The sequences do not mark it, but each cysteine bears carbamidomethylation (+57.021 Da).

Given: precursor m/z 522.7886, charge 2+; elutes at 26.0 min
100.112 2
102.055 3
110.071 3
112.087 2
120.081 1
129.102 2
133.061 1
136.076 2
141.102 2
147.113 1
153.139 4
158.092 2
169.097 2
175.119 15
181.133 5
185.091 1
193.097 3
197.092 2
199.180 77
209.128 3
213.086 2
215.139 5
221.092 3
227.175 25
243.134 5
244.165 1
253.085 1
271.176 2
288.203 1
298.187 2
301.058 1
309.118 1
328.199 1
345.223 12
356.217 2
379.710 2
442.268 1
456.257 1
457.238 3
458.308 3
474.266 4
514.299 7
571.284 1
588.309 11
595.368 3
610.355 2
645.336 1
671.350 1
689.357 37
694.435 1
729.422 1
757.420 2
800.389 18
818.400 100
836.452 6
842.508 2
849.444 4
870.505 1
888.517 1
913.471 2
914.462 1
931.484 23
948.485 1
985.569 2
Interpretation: LLETNEGLR, 99%
Precursor mass error: +1.5 ppm; Matched intensity: 80%; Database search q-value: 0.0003; Protein: ESX-1 secretion system protein EccA1 (eccA1, P9WPH9); Residues: 446-454; Organism: Mycobacterium tuberculosis; Measured neutral mass: 1043.563 Da
Ions assigned: y7 = 818.40; a2 = 199.18; y6 = 689.36; b2 = 227.18; y8 = 931.48; y7-18 = 800.39; y1 = 175.12; y3 = 345.22; y5 = 588.31; internal LE-28 = 215.14; internal LE = 243.13; y4 = 474.27; y4-17 = 457.24; imm. E = 102.06; y1-17 = 158.09; y2-17 = 271.18; imm. R-17 = 112.09; b3 = 356.22; y8-18 = 913.47; y5-17 = 571.28; y6-18 = 671.35; y8-17 = 914.46; y3-17 = 328.20; y4-18 = 456.26; y2 = 288.20

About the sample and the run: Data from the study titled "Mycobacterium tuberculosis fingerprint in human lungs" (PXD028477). The study's record names Homo sapiens and Mycobacterium tuberculosis H37Rv. Experimental condition: material: exhaled breath condensate; extract: total protein, trypsin digest. Enzyme used for proteolysis: trypsin. Instrument: Q Exactive HF-X.